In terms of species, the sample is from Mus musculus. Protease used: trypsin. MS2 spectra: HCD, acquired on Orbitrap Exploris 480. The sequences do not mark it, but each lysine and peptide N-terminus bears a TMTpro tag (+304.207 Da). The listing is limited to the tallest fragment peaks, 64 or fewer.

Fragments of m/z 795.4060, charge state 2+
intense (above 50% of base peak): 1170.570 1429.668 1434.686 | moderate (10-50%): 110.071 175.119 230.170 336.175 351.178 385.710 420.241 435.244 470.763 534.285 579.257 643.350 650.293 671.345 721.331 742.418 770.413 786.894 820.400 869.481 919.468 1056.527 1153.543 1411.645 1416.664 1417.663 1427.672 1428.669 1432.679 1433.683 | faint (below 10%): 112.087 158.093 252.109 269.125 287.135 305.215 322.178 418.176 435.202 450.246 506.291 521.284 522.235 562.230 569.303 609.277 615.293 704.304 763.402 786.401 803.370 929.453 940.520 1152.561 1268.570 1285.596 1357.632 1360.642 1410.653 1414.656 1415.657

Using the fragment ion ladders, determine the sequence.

Precursor m/z = 795.4060, charge = 2+, neutral mass = 1588.797 Da.

y ladder, read from the C-terminal end, beginning with water plus a proton (19.018):
y1 175.119: +156.101 = R
y3 435.202: +260.083 = maybe E + M; order not shown
y4 522.235: +87.033 = S
y5 579.257: +57.022 = G
y6 650.293: +71.036 = A
y7 721.331: +71.038 = A
y8 820.400: +99.069 = V
y9 919.468: +99.068 = V
y10 1056.527: +137.059 = H
y11 1170.570: +114.043 = N
Last y ion to MH+: 419.23 = D with the terminal +304.21

The b ions, taken from the N-terminus, build up from a proton (1.007):
b1 420.241: +419.234 = D with the terminal +304.21
b2 534.285: +114.044 = N
b3 671.345: +137.060 = H
b4 770.413: +99.068 = V
b5 869.481: +99.068 = V
b6 940.520: +71.039 = A

From these steps alone: DNHVVAAGS[gap 260.083]R.

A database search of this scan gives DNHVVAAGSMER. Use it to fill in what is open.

ME weighs 260.083, for the gap of 260.083.
Whole peptide: calculated 1588.795 Da, measured 1588.797.

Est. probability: 0.99
Fragment assignments:
- 175.12: y1
- 435.20: y3
- 522.24: y4
- 579.26: y5
- 650.29: y6
- 721.33: y7
- 820.40: y8
- 919.47: y9
- 1056.53: y10
- 1170.57: y11
- 420.24: b1
- 534.29: b2
- 671.35: b3
- 770.41: b4
- 869.48: b5
- 940.52: b6
- 470.76: b6++
- 158.09: y1-NH3
- 287.14: y2-NH3
- 418.18: y3-NH3
- 562.23: y5-NH3
- 704.30: y7-NH3
- 803.37: y8-NH3
- 1152.56: y11-H2O
- 1153.54: y11-NH3
- 569.30: b9-H2O++
- 506.29: a2
- 643.35: a3
- 742.42: a4
- 786.40: parent-H2O++
- 786.89: parent-NH3++
- 252.11: internal NH
- 351.18: internal NHV
- 450.25: internal NHVV
- 110.07: H immonium
- 112.09: R-NH3 immonium
- 305.22: cleaved tag